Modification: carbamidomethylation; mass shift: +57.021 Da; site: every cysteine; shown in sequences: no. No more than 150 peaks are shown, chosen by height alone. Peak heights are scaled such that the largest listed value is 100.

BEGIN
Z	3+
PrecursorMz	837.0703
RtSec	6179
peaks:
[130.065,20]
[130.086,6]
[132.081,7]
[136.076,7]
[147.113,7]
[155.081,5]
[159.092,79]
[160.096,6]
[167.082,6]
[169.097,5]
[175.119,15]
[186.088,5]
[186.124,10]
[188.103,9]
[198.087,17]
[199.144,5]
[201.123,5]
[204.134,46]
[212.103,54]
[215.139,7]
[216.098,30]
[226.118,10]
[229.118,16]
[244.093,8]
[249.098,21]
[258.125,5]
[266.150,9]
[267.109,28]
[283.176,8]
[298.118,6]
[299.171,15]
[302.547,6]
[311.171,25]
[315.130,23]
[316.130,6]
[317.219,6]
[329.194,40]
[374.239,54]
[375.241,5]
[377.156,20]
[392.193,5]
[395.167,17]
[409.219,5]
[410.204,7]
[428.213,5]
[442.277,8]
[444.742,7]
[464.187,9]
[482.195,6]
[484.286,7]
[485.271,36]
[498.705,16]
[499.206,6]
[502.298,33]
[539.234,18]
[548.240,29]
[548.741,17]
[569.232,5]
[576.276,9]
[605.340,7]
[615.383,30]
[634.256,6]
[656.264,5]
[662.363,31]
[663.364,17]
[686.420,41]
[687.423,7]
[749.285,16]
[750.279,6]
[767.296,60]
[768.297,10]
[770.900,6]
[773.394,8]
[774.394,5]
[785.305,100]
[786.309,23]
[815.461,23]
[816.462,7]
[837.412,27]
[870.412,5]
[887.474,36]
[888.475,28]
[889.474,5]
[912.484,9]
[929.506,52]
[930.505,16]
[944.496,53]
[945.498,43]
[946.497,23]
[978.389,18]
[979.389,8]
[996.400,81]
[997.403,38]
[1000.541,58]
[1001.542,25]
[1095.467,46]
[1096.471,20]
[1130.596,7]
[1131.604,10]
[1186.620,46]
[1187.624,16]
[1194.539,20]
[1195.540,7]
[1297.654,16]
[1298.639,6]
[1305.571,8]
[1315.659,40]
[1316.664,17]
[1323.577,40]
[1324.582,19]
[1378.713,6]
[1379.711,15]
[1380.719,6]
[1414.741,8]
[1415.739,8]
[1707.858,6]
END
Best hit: EHQSSTDPNVVEWANEAIQGLGK
ID confidence: 99%
Mass error: +0.4 ppm
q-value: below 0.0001
Source protein: 3-hydroxyisobutyryl-CoA hydrolase (KK1_016091, A0A151T3H3)
Location: 303-325
Observed mass: 2508.189 Da
Order taken from the database: E1-H2, T6-D7, P8-N9
Fragment assignments: 130.086 y1-NH3+, 147.113 y1+, 159.092 immonium W, 160.096 immonium W iso1, 186.088 int AN, 186.124 y2-H2O+, 188.103 int QS-CO, 198.087 b3++, 199.144 int VV, 201.123 int VE-CO, 204.134 y2+, 212.103 int PN, 216.098 int QS, 229.118 int VE, 244.093 int NE, 249.098 b2-H2O+, 258.125 int WA, 267.109 b2+, 298.118 int EW-H2O, 299.171 int IQG, 311.171 int PNV, 315.130 int ANE, 316.130 int EW, 317.219 y3+, 374.239 y4+, 375.241 y4+ iso1, 377.156 b3-H2O+, 395.167 b3+, 428.213 int NEAI, 464.187 b4-H2O+, 482.195 b4+, 485.271 y5-NH3+, 498.705 b9++, 499.206 b9++ iso1, 502.298 y5+, 539.234 b10-H2O++, 548.240 b10++, 548.741 b10++ iso1, 569.232 b5+, 615.383 y6+, 686.420 y7+, 687.423 y7+ iso1, 767.296 b7-H2O+, 768.297 b7-H2O+ iso1, 785.305 b7+, 786.309 b7+ iso1, 815.461 y8+, 816.462 y8+ iso1, 912.484 y9-NH3+, 929.506 y9+, 930.505 y9+ iso1, 978.389 b9-H2O+, 979.389 b9-H2O+ iso1, 996.400 b9+, 997.403 b9+ iso1, 1000.541 y10+, 1001.542 y10+ iso1, 1095.467 b10+, 1096.471 b10+ iso1, 1186.620 y11+, 1187.624 y11+ iso1, 1194.539 b11+, 1195.540 b11+ iso1, 1297.654 y12-H2O+, 1298.639 y12-NH3+, 1305.571 b12-H2O+, 1315.659 y12+, 1316.664 y12+ iso1, 1323.577 b12+, 1324.582 b12+ iso1, 1414.741 y13+, 1415.739 y13+ iso1, 1707.858 y16-NH3+

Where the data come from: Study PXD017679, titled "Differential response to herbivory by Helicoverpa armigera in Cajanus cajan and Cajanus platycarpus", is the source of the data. Taxon: Cajanus cajan. Sample conditions: material: leaf. Digest: trypsin. The mass spectrometer was Q Exactive HF.